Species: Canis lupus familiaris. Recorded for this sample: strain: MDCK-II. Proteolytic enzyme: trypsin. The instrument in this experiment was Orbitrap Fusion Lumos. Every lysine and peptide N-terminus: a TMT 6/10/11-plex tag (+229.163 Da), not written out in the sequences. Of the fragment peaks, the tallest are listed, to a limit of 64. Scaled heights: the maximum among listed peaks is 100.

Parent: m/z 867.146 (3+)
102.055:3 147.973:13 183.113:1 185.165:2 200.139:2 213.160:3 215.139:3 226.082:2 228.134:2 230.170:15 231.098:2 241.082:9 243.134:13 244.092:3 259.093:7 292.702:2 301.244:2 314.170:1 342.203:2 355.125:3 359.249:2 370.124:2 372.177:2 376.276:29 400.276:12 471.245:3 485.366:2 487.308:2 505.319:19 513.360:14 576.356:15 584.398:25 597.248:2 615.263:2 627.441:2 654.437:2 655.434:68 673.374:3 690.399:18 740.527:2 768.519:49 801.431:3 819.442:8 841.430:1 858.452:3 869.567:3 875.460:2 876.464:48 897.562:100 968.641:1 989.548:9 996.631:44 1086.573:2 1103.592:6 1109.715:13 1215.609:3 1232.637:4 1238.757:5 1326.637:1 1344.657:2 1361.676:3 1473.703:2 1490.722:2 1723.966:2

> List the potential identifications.
VAIAALEVLEEENLGENAEK, very strong

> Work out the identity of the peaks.
897.56 -> b7; 655.43 -> b5; 768.52 -> b6; 876.46 -> y6; 996.63 -> b8; 376.28 -> y1; 584.40 -> b4; 505.32 -> y2; 690.40 -> y4; 230.17 -> tag ion; 576.36 -> y3; 513.36 -> b3; 1109.72 -> b9; 243.13 -> int. LE; 400.28 -> b2; 989.55 -> y7; 241.08 -> int. EE-H2O; 819.44 -> y5; 259.09 -> int. EE; 1103.59 -> y8; 1238.76 -> b10; 1232.64 -> y9; 869.57 -> a7; 213.16 -> int. VL; 858.45 -> y6-H2O; 102.06 -> imm. E; 801.43 -> y5-H2O; 244.09 -> int. EN; 1215.61 -> y9-NH3; 673.37 -> y4-NH3; 1361.68 -> y10; 471.25 -> int. EVLE; 215.14 -> int. LE-CO; 1723.97 -> b14; 342.20 -> int. LEV; 226.08 -> int. EN-H2O; 200.14 -> int. NL-CO; 372.18 -> int. LEE; 231.10 -> int. EE-CO; 487.31 -> y2-H2O; 301.24 -> a1; 1490.72 -> y11; 1473.70 -> y11-NH3; 228.13 -> int. NL; 627.44 -> a5; 1344.66 -> y10-NH3; 485.37 -> a3; 1086.57 -> y8-NH3; 185.17 -> int. VL-CO; 359.25 -> y1-NH3; 740.53 -> a6; 314.17 -> int. ALE; 968.64 -> a8

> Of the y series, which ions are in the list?
y1, y2, y3, y4, y5, y6, y7, y8, y9, y10 and y11.

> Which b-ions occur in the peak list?
b2, b3, b4, b5, b6, b7, b8, b9, b10 and b14.

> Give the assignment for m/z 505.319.
Identity of m/z 505.319: y2 - the last 2 residues (EK), charge 1+.

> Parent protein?
Ornithine aminotransferase (OAT, A0A8C0T769), residues 333 to 352.